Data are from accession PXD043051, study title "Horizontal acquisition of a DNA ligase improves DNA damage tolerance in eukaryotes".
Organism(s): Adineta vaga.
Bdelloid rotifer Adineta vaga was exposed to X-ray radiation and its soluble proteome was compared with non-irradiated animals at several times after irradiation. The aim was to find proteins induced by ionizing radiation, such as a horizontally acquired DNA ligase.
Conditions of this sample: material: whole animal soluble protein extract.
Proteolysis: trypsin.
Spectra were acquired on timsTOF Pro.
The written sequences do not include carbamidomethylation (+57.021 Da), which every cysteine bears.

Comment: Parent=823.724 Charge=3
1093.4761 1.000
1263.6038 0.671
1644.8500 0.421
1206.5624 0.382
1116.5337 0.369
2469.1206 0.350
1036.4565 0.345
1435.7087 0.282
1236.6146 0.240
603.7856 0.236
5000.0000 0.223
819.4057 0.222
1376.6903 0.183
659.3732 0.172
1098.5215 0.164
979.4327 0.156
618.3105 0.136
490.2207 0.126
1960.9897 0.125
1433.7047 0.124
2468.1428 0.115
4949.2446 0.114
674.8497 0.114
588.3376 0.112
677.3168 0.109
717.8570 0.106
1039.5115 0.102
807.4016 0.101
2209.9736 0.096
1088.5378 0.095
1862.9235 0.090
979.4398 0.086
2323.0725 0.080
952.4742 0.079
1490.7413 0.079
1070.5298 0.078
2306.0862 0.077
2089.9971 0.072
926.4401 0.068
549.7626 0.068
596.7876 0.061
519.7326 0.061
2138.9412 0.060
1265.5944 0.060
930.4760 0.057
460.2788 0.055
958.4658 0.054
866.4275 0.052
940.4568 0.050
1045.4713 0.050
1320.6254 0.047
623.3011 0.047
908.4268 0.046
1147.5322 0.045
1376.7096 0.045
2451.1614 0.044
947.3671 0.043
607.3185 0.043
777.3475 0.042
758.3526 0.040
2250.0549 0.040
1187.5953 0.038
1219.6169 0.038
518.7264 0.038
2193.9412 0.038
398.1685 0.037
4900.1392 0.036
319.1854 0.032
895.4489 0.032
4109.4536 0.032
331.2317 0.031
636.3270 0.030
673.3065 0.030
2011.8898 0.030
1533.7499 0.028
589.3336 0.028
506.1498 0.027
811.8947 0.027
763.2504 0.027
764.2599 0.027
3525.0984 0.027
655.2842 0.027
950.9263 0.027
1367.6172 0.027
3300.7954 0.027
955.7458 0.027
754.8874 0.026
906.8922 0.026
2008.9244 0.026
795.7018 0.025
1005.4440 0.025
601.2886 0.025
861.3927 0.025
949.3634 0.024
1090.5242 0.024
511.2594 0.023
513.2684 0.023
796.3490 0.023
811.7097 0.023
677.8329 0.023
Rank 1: YGASELHSISAFIGGCCAQEAIK, firm, 99%
Modified residues: only the fixed ones; Formula: C106H165N29O35S2; Calculated mass: 2468.1464 Da; Intensity explained: 53%; Cleavages seen: 15 of 22; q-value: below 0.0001; Residues the ladder does not order: G2-H7, S8-I9, S10-A11
Interpreted peaks: 331.2317 = y3, 460.2788 = y4, 588.3376 = y5, 659.3732 = y6, 819.4057 = y7, 979.4327 = y8, 490.2207 = y8²⁺, 1036.4565 = y9, 518.7264 = y9²⁺, 1093.4761 = y10, 1206.5624 = y11, 603.7856 = y11²⁺, 677.3168 = y12²⁺, 2306.0862 = y22, 758.3526 = b7, 958.4658 = b9, 1116.5337 = b11, 1263.6038 = b12, 1376.6903 = b13, 1433.7047 = b14, 1490.7413 = b15, 1005.4440 = b19²⁺, 2138.9412 = b20, 2209.9736 = b21, 2323.0725 = b22, 940.4568 = b9-H2O, 1098.5215 = b11-H2O, 549.7626 = b11-H2O²⁺, 623.3011 = b12-H2O²⁺, 1088.5378 = a11